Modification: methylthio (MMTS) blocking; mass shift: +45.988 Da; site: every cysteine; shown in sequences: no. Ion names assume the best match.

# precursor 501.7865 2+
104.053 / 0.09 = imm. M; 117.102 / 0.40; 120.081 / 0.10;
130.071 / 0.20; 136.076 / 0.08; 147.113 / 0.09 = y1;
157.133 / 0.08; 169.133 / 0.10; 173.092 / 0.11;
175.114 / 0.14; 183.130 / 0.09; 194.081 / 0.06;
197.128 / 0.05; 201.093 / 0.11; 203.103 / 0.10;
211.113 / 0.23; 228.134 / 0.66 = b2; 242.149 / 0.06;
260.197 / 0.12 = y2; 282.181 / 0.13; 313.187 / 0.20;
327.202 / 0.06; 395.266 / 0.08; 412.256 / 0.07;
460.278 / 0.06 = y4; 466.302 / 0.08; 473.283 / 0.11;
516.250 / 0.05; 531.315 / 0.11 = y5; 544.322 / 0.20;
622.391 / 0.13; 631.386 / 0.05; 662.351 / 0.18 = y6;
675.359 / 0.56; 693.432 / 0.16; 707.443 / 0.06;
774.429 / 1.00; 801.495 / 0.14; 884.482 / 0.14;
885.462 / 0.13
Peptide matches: {"VQLMAAELK": "95%"}
Modifications: none; Elemental formula: C44H79N11O13S; Mass error: +0.5 ppm; Intensity explained: 20%; Bonds covered: 6 of 8; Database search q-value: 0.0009; Precursor neutral mass: 1001.558 Da

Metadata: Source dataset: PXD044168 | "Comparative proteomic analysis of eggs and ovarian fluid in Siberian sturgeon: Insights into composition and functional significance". Organism(s): Acipenser baerii. The digest was prepared with trypsin. The experiment used Orbitrap Exploris 480 as its mass spectrometer.